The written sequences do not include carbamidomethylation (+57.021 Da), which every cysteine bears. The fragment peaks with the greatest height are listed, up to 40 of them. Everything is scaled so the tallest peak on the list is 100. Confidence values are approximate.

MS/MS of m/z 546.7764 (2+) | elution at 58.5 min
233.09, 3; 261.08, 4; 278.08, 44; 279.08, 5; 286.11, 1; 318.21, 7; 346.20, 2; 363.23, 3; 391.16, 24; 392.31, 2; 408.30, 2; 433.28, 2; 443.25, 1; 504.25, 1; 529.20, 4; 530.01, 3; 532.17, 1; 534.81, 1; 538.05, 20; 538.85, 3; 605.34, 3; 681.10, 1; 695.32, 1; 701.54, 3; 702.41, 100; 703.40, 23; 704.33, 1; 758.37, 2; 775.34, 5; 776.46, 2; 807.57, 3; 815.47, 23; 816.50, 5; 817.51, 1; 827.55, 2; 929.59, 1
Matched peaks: y2 +YK(+8) 318.21; y3 +D 433.28; y5 +TA 605.34; y6 +P 702.41; y7 +I 815.47; y7^2 408.30; b2 +YN 278.08; b3 +I 391.16; b7 775.34; b2-NH3 261.08; b7-NH3 758.37; a3 363.23; precursor-H2O^2 538.05; b3 13C 392.31; y6 13C 703.40; b7 13C 776.46; y7 13C 816.50
Sequences that fit: {"YNIPTADYK(+8)": "very high"}
PTMs: a heavy SILAC label on K9
Chemical formula: C44[13C]6H73N9[15N]2O16
Calculated monoisotopic mass: 1091.5379 Da
Explained intensity: 87%
Cleavages seen: 5 of 8
Protein: Phosphoribosylamine--glycine ligase (purD, P65895)
Species: Staphylococcus aureus
Measured neutral mass: 1091.538 Da

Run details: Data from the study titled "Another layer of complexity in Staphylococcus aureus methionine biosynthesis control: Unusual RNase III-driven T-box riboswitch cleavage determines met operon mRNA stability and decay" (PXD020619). The sample is from Staphylococcus aureus subsp. aureus str. Newman. Protease used: trypsin. These are CID spectra. Fragment masses are of low resolution, good to about 0.5 m/z.